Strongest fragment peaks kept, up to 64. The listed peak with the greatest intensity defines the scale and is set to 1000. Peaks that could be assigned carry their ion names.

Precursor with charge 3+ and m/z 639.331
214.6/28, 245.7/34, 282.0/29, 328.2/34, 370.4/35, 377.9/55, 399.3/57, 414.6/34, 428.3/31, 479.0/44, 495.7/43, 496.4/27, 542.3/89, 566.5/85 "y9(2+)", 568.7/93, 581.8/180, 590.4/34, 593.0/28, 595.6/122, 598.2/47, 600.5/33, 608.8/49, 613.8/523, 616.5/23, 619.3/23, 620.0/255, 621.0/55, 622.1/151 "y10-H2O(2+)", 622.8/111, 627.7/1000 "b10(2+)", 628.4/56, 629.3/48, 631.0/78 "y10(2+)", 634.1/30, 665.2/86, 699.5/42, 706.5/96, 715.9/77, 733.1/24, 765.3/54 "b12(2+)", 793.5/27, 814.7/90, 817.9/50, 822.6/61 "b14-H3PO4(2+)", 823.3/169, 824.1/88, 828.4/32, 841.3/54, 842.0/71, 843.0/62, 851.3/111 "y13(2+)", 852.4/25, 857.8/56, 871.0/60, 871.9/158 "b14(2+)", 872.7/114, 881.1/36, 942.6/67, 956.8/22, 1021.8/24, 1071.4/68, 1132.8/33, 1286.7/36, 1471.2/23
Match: TLFT[+79.9663]LEELRAQM[+15.9949]LVR
Estimated confidence: favoured, 65%
Other contenders: T[+79.9663]LFTLEELRAQM[+15.9949]LVR (outside chance, 25%)
The site of the modification is ambiguous.
Protein match: Unconventional myosin-Id (Myo1d, Q5SYD0) | Protein positions: 686-700 | Precursor neutral mass: 1914.971 Da

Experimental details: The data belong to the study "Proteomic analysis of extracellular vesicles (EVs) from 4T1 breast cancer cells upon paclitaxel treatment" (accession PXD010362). Sample species: Mus musculus. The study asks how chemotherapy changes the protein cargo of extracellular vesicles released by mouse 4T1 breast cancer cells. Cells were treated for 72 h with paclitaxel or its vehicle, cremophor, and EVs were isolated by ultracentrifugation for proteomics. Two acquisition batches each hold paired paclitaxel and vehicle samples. Conditions of this sample: strain: 4T1; material: extracellular vesicles; treatment: vehicle (cremophor); time: 72 h; medium: EV-depleted medium with 5% FBS. Measurements were performed with LTQ Orbitrap Elite as the instrument. The fragment scans are low resolution (about ±0.5 m/z).